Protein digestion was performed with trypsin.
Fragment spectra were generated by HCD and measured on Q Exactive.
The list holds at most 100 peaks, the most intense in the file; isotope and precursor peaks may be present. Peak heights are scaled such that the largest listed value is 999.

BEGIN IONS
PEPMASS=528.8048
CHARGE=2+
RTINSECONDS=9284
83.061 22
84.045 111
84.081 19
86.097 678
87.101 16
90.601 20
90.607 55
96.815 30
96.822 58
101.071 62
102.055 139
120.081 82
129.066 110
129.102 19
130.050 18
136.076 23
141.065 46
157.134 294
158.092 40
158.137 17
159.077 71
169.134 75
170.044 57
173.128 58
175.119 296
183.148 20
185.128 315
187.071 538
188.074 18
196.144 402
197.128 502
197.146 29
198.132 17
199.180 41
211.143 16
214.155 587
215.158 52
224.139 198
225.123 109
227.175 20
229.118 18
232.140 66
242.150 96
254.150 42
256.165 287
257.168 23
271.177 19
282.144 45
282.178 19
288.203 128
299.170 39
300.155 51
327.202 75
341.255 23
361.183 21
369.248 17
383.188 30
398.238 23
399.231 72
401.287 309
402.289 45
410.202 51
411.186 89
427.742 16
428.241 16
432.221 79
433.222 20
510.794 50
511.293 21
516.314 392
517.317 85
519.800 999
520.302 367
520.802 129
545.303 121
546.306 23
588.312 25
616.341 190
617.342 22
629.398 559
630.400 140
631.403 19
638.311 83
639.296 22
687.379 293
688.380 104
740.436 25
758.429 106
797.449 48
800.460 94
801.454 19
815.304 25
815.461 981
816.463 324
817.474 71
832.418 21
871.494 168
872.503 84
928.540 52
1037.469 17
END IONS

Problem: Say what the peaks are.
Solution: 84.05 (immonium E-H2O); 86.10 (immonium L/I); 87.10 (immonium L/I M+1); 101.07 (a1); 102.06 (immonium E); 158.09 (y1-NH3); 159.08 (internal GE-CO); 175.12 (y1); 187.07 (internal GE); 188.07 (internal GE M+1); 199.18 (internal LL-CO); 214.16 (a2); 215.16 (a2 M+1); 224.14 (b2-H2O); 225.12 (b2-NH3); 227.18 (internal LL); 229.12 (internal LD); 242.15 (b2); 271.18 (a3); 282.14 (b3-NH3); 288.20 (y2); 299.17 (b3); 300.16 (internal IGE); 399.23 (y7-H2O²⁺); 401.29 (y3); 402.29 (y3 M+1); 410.20 (b4-H2O); 411.19 (b4-NH3); 516.31 (y4); 517.32 (y4 M+1); 519.80 (prec-H2O²⁺); 520.30 (prec-H2O²⁺ M+1); 520.80 (prec-H2O²⁺ M+2); 629.40 (y5); 630.40 (y5 M+1); 631.40 (y5 M+2); 638.31 (b6-H2O); 639.30 (b6-NH3); 740.44 (y6-H2O); 797.45 (y7-H2O); 815.46 (y7); 816.46 (y7 M+1); 928.54 (y8)

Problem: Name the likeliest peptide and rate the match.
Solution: QIGELDLLR - 99%
Apparently also in the isolation window: ALALAALAEGR (2+), giving 185.13 (b2); 232.14 (y2); 256.17 (b3); 361.18 (y3); 369.25 (b4); 432.22 (y4); 545.30 (y5); 616.34 (y6); 687.38 (y7); 800.46 (y8); 871.49 (y9)